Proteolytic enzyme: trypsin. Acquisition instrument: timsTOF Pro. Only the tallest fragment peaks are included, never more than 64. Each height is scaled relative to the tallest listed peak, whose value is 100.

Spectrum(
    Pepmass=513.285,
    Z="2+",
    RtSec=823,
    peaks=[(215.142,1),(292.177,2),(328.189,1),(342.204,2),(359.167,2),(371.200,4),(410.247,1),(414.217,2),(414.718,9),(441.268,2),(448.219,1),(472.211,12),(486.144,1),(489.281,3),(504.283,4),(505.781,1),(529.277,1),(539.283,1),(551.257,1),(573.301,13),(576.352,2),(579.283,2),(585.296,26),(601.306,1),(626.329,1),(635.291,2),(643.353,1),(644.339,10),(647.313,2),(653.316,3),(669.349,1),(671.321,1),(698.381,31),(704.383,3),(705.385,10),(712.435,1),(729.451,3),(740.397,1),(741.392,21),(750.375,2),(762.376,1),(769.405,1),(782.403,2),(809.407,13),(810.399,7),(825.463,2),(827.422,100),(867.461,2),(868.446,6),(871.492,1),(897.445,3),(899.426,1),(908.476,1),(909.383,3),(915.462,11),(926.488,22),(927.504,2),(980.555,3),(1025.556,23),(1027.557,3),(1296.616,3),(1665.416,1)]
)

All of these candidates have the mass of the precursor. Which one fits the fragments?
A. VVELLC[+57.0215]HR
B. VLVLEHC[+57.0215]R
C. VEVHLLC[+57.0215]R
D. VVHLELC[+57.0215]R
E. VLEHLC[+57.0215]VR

A, which is VVELLC[+57.0215]HR. For the b and y ions, the match counts are 8 for A, 2 for B, 3 for C, 3 for D and 2 for E.

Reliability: 0.99
Fragment annotation: {"y3": 472.21, "y4": 585.30, "y5": 698.38, "y6": 827.42, "y6²⁺": 414.22, "y7": 926.49, "b3": 328.19, "b4": 441.27, "y6-H2O": 809.41, "y6-NH3": 810.40, "y7-H2O": 908.48, "prec-H2O²⁺": 504.28, "prec": 1025.56, "internal-VEL": 342.20}